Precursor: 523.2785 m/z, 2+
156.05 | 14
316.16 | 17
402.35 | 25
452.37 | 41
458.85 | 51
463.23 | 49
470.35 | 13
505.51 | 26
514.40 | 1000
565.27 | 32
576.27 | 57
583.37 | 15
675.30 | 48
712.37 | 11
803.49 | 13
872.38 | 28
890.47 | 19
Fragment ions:
156.05: y(1)+
316.16: y(2)+
463.23: y(3)+
576.27: y(4)+
675.30: y(5)+
402.35: y(6)++
458.85: y(7)++
470.35: b(4)+
583.37: b(5)+
890.47: b(7)+
452.37: b(4)-H2O+
565.27: b(5)-H2O+
872.38: b(7)-H2O+
514.40: precursor-H2O++
First choice: ELKVIFC(+57.02)H, probability 99%
Molecular formula: C48H76N12O12S; Bond coverage: 7 of 7; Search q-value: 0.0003; Protein: Os01g0839900 protein (Os01g0839900, A0A8J8Y991); Protein positions: 240-247; Taxon: Oryza sativa; Observed mass: 1044.542 Da; Residues the ladder does not order: none

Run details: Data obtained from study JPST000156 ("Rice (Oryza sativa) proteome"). The sample material stems from Oryza sativa. Tryptic digests of cultured rice cell proteins, optionally fractionated by SCX or IEF; nanoLC-MS/MS on an LTQ Orbitrap hybrid ion trap-orbitrap. The sample: material: undifferentiated cultured cells; extract: tryptic digest. The proteins had been digested by trypsin. The experiment used LTQ Orbitrap as its mass spectrometer. Fragment tolerance: 0.5 m/z.